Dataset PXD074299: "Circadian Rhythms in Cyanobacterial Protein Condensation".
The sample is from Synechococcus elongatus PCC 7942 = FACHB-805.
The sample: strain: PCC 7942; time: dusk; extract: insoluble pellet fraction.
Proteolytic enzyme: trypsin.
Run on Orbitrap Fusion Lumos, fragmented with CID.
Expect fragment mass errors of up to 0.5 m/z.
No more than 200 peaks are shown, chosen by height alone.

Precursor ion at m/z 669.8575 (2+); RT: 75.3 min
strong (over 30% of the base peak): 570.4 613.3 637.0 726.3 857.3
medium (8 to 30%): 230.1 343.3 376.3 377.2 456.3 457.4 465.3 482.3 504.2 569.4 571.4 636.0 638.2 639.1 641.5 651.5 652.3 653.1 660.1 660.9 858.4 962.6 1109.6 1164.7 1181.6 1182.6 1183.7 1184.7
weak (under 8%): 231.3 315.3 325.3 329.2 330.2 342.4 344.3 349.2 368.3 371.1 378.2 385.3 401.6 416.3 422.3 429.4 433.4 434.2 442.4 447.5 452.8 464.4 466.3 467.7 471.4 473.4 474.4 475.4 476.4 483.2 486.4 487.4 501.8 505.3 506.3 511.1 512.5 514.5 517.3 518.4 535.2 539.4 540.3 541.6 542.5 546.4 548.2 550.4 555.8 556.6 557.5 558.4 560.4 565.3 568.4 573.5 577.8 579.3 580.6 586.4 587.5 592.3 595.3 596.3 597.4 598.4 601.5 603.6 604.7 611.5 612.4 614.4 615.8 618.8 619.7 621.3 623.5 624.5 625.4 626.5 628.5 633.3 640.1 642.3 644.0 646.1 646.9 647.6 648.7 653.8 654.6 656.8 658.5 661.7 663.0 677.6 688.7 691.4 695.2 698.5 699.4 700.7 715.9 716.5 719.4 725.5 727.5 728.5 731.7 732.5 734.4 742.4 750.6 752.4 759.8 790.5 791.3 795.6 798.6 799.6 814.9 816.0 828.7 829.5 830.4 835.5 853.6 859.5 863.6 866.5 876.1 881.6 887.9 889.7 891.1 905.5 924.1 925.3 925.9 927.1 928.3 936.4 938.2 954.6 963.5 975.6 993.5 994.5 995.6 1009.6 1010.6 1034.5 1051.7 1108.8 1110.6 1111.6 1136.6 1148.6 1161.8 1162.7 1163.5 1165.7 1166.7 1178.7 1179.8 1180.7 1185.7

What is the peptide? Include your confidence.
(tmt)-FGYEMPPIR (almost certain, 99%)

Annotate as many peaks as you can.
349.2 (a1), 385.3 (y3), 434.2 (b2), 465.3 (y4-NH3), 466.3 (y4-NH3 isotope), 482.3 (y4), 483.2 (y4 isotope), 569.4 (a3), 579.3 (b3-H2O), 597.4 (b3), 598.4 (b3 isotope), 613.3 (y5), 614.4 (y5 isotope), 660.9 (p-H2O^2+), 726.3 (b4), 727.5 (b4 isotope), 742.4 (y6), 857.3 (b5), 858.4 (b5 isotope), 905.5 (y7), 962.6 (y8), 963.5 (y8 isotope), 1164.7 (b8), 1165.7 (b8 isotope)

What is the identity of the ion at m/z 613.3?
m/z 613.3 = y5; the last 5 residues (MPPIR), charge 1+.

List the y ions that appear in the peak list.
y3, y4, y5, y6, y7 and y8.